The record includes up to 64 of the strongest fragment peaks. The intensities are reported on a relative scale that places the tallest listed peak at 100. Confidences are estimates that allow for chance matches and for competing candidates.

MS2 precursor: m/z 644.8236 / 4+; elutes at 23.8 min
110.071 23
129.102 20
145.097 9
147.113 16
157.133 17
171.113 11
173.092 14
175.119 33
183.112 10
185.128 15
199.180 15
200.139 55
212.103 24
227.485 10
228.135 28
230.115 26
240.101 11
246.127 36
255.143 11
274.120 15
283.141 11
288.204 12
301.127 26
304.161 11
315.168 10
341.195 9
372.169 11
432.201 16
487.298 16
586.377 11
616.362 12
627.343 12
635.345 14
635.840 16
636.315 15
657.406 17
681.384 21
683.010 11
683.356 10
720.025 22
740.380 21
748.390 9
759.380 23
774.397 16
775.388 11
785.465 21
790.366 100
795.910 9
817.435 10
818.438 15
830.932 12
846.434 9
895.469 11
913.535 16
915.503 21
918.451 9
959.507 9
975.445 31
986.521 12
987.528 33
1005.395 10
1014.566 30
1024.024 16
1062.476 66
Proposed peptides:
* GATATQEQELEKTEEIHHQLQR | 0.90
Modifications: none | Monoisotopic mass: 2575.2627 Da | Precursor error: +1.0 ppm | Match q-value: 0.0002 | Observed mass: 2575.265 Da | Residues whose order the peaks leave open: G1-T3, T5-Q6, E11-I16, H18-Q21
Explained peaks: 110.07 [H immonium]; 175.12 [y1]; 212.10 [b3-H2O]; 230.12 [b3]; 283.14 [b4-H2O]; 341.20 [y5²⁺]; 681.38 [y5]; 683.01 [y16³⁺]; 759.38 [y18³⁺]; 774.40 [y12²⁺]; 818.44 [y6]; 830.93 [y13²⁺]; 895.47 [y14²⁺]; 959.51 [y15²⁺]; 1024.02 [y16²⁺]
Probably co-isolated: NLSGQPNFPC(cam)R [z=2] - 228.14 [b2]; 315.17 [b3]; 432.20 [y3]; 790.37 [y6]; 975.45 [y8]; 1062.48 [y9]

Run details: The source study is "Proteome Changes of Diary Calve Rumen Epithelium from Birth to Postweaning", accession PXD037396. Material from Bos taurus was analysed. The sample: strain: Holstein; material: rumen epithelium. Proteolysis was carried out with trypsin. Run on Q Exactive HF, fragmented with HCD.